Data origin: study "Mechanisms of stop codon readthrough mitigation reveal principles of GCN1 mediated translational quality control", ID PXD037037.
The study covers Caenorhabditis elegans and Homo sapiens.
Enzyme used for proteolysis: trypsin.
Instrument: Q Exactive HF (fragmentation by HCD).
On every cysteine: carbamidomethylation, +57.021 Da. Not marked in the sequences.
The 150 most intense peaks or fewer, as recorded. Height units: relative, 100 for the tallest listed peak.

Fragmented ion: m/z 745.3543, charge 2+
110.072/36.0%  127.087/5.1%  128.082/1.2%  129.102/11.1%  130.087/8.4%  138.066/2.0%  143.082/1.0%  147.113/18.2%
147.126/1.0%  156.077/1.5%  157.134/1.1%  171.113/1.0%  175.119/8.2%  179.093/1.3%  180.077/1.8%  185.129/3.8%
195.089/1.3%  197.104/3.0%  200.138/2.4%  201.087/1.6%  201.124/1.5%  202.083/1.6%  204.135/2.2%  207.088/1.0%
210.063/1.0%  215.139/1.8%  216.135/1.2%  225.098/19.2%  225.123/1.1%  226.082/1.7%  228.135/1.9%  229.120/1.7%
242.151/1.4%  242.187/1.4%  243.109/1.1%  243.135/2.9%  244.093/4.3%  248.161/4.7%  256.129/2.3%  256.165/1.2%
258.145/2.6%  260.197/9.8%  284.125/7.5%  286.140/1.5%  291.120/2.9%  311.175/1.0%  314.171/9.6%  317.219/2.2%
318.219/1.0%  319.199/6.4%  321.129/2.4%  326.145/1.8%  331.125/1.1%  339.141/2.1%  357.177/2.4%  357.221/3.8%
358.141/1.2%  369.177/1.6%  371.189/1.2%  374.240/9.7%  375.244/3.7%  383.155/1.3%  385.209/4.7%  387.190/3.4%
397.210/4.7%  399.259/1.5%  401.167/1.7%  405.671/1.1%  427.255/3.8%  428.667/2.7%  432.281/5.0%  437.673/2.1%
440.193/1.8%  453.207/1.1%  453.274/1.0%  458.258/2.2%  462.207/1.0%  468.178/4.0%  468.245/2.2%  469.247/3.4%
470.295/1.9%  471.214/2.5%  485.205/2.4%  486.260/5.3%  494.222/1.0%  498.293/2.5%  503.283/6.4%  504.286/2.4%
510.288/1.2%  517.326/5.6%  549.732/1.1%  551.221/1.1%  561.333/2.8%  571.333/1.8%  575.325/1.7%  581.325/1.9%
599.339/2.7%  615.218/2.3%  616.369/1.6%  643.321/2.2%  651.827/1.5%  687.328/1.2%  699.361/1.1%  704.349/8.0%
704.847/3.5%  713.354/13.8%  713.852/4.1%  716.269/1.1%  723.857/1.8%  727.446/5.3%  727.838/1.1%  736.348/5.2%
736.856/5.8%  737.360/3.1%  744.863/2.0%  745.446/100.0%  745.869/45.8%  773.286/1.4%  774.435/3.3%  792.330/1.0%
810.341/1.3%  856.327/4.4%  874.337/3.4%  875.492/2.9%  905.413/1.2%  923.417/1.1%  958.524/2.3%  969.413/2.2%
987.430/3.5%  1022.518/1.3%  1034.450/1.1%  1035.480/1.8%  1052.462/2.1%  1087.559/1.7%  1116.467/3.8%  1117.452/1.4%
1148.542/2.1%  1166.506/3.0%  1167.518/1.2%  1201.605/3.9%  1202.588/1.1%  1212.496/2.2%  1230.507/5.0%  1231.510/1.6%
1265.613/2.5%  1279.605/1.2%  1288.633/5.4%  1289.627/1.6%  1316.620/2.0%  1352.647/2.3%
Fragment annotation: immonium H at 110.072; b2 at 225.098; y1 at 147.113; parent-CH4SO++ at 713.354; y1-H2O at 129.102; y2 at 260.197; y3 at 374.240; y1-NH3 at 130.087; y4 at 503.283; parent-H2O++ 13C at 736.856; y12-CH4SO at 1288.633; y4-NH3 at 486.260; parent-H2O++ at 736.348; b11 at 1230.507; b8-H2O at 856.327; internal-NE at 244.093; parent-CH4SO++ 13C at 713.852; b4 at 468.178; y11-CH4SO at 1201.605; b10 at 1116.467; y3 13C at 375.244; b9 at 987.430; b8 at 874.337; y7 at 774.435; parent-H2O++ 13C2 at 737.360; b11-CH4SO at 1166.506; a2 at 197.104; internal-IE at 243.135; y8 at 875.492; b8-H2O++ at 428.667; y5-NH3 at 599.339; y11 at 1265.613; b9-H2O++ at 485.205; y4 13C at 504.286; internal-NI-CO at 200.138; internal-IEN at 357.177; b3-H2O at 321.129; b5 at 615.218; y12 at 1352.647; y9-CH4SO at 958.524; b11-H2O at 1212.496; b9-H2O at 969.413; b3 at 339.141; b8++ at 437.673; b10-CH4SO at 1052.462; internal-NI at 228.135; internal-TI at 215.139; internal-NE-H2O at 226.082; y10-CH4SO at 1087.559; b11 13C at 1231.510; internal-SN at 202.083; y5 at 616.369; y12-CH4SO 13C at 1289.627; b7 at 773.286; y2-H2O at 242.187; b8-CH4SO at 810.341; y9 at 1022.518; b11-CH4SO 13C at 1167.518; b9-CH4SO at 923.417; b10-H2O++ at 549.732; internal-IE-H2O at 225.123; b5-CH4SO at 551.221; internal-SNE at 331.125; b6 at 716.269; b2-H2O at 207.088
Peptide matches: {"HSNEM(+15.99)TGTIENIK": "confident"}
Molecular formula: C60H100N18O24S; Calculated monoisotopic mass: 1488.6879 Da; Mass error: +4.2 ppm; Matched intensity: 45%; Backbone bonds with an ion: 12 of 12; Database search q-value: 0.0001; Organism: Caenorhabditis elegans; Observed mass: 1488.694 Da; Order not fixed by the main ion series: none